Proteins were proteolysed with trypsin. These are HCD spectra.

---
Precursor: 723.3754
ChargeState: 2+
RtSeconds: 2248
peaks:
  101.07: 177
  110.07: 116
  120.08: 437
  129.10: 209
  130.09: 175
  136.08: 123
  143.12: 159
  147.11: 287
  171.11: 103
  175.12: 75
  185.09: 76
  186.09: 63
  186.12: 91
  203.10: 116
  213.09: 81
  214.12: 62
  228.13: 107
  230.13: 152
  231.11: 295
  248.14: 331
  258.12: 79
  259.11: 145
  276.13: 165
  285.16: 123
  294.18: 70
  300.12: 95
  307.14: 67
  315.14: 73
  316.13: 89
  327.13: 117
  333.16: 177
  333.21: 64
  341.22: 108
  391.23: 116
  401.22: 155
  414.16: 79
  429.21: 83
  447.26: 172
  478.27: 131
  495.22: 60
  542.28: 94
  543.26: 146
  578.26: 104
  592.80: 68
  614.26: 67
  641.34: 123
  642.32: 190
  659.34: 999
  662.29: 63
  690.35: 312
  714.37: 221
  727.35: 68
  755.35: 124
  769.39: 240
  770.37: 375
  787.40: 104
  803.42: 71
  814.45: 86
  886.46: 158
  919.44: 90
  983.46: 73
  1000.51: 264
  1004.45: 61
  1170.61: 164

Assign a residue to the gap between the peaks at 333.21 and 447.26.
The spacing of 114.05 matches asparagine (N), whose residue mass is 114.04.

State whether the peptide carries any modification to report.
None to report.

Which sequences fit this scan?
QFGLNVQPDNSVK
Estimated probability: 99%
Not ruled out: none

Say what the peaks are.
147.11 is y1+, 333.21 is y3+, 447.26 is y4+, 659.34 is y6+, 886.46 is y8+, 1000.51 is y9+, 1170.61 is y11+, 276.13 is b2+, 333.16 is b3+, 129.10 is y1-H2O+, 130.09 is y1-NH3+, 258.12 is b2-H2O+, 259.11 is b2-NH3+, 315.14 is b3-H2O+, 316.13 is b3-NH3+, 429.21 is b4-NH3+, 542.28 is b5-H2O+, 543.26 is b5-NH3+, 641.34 is b6-H2O+, 642.32 is b6-NH3+, 769.39 is b7-H2O+, 101.07 is a1+, 248.14 is a2+, 714.37 is p-H2O++, 143.12 is internal GL-CO, 171.11 is internal GL, 185.09 is internal PD-CO, 186.12 is internal NV-CO, 213.09 is internal PD, 214.12 is internal NV, 228.13 is internal LN, 285.16 is internal GLN, 327.13 is internal PDN, 120.08 is imm. F

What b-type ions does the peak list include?
b2 and b3.

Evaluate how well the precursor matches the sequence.
Referenced to the computed m/z of 723.3728, the error is +3.6 ppm.